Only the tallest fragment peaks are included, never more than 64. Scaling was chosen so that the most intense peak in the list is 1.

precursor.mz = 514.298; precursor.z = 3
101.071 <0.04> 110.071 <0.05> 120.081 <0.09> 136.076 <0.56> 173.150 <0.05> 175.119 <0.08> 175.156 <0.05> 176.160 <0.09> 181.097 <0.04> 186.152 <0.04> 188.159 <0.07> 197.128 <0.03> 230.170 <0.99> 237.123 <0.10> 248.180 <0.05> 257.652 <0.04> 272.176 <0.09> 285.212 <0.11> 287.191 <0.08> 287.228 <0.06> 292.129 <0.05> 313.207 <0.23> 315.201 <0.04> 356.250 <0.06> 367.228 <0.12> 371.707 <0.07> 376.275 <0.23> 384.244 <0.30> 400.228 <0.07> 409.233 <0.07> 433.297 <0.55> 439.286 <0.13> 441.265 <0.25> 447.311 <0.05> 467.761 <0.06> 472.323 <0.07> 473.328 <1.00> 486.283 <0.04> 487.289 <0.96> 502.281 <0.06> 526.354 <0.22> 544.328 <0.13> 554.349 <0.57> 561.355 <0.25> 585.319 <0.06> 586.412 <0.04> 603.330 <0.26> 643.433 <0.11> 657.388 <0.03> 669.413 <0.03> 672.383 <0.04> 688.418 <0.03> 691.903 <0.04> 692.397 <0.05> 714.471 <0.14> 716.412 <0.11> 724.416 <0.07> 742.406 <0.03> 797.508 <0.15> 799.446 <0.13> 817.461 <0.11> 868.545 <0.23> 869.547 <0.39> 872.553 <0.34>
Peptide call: [TMT6plex]-ASGGTLTYQGK[TMT6plex]
ID confidence: 0.99
Modifications: a TMT 6/10/11-plex tag on the N-terminus and a TMT 6/10/11-plex tag on K11; Formula: C62[13C]8H115N15[15N]2O21; Bonds covered: 7 of 10; Measured neutral mass: 1539.872 Da; Residues whose order the peaks leave open: A1-G4
Explained peaks:
- 230.170: intact tag
- 136.076: immonium Y
- 433.297: y2
- 603.330: b5
- 561.355: y3
- 376.275: y1
- 544.328: y3-NH3
- 799.446: b7-H2O
- 817.461: b7
- 716.412: b6
- 724.416: y4
- 502.281: b4
- 585.319: b5-H2O
- 101.071: immonium Q
- 688.418: a6

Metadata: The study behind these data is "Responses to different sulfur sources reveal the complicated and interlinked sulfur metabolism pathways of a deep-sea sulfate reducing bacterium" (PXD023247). The sample was sourced from Oceanidesulfovibrio marinus. The sample: run type: fraction series; strain: CS1; material: cells. The enzyme used for digestion was trypsin. Peptides were fragmented with HCD and the spectra were recorded on Q Exactive Plus.